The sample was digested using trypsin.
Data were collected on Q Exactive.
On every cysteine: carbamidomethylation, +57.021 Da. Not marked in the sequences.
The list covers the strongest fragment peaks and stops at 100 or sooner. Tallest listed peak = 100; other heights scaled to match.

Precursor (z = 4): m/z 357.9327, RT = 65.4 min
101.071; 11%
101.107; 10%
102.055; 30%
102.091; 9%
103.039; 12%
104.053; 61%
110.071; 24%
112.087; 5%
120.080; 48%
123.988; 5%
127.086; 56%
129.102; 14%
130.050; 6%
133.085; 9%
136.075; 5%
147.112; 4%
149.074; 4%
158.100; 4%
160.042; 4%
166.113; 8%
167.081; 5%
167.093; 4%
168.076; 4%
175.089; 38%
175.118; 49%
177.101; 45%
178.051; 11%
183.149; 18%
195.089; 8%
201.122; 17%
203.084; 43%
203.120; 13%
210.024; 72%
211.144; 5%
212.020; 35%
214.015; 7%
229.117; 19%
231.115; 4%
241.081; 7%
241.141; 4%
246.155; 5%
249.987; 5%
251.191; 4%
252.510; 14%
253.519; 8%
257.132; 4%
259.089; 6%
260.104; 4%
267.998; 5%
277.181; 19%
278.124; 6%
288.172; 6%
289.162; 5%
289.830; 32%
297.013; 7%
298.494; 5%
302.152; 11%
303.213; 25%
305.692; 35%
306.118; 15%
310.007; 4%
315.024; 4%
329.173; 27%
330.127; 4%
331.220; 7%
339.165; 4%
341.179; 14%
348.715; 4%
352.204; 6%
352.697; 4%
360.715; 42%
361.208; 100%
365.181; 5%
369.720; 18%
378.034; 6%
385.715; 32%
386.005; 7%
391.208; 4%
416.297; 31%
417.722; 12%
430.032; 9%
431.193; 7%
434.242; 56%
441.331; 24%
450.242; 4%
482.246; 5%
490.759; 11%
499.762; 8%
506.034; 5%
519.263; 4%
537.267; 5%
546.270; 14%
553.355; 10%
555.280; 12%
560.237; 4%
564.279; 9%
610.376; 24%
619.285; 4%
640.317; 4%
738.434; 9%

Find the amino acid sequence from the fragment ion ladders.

A precursor at m/z 357.9327 with charge 4+ means a neutral mass of 1427.702 Da.

Beginning at water plus a proton (19.018), read the y ions from the C-terminus:
y1 175.118: +156.100 = R
y2 303.213: +128.095 = K
y3 416.297: +113.084 = L/I
y4 553.355: +137.058 = H
y5 610.376: +57.021 = G
y6 738.434: +128.058 = Q
From the end of the y ladder to the whole peptide (MH+): 690.27 = a gap (residues unknown)

The b ions, taken from the N-terminus, build up from a proton (1.007):
b2 203.084: +202.077 = perhaps A + M, or D + S, or T + T (order unknown)
b3 302.152: +99.068 = V
b4 431.193: +129.041 = E
b5 560.237: +129.044 = E

b 560.237 plus y 738.434 differs from the neutral mass plus two protons by 131.05 = M

What the steps support is (202.077 Da)VEEMQGHLKR; they leave the rest open. Read L as L or I.

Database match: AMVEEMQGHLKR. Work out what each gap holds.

AM accounts for the 202.077 gap (calc. 202.078).
Total: 1427.701 Da calculated, 1427.702 Da from the precursor.

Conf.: 0.99
Peak labels: 175.12 [y1] | 303.21 [y2] | 416.30 [y3] | 553.36 [y4] | 277.18 [y4^2] | 610.38 [y5] | 305.69 [y5^2] | 738.43 [y6] | 369.72 [y6^2] | 499.76 [y8^2] | 564.28 [y9^2] | 203.08 [b2] | 302.15 [b3] | 431.19 [b4] | 560.24 [b5] | 361.21 [y6-17^2] | 490.76 [y8-18^2] | 555.28 [y9-18^2] | 619.29 [b11-17^2] | 175.09 [a2] | 101.07 [immonium Q] | 101.11 [immonium K] | 102.06 [immonium E] | 104.05 [immonium M] | 110.07 [immonium H] | 112.09 [immonium R-17]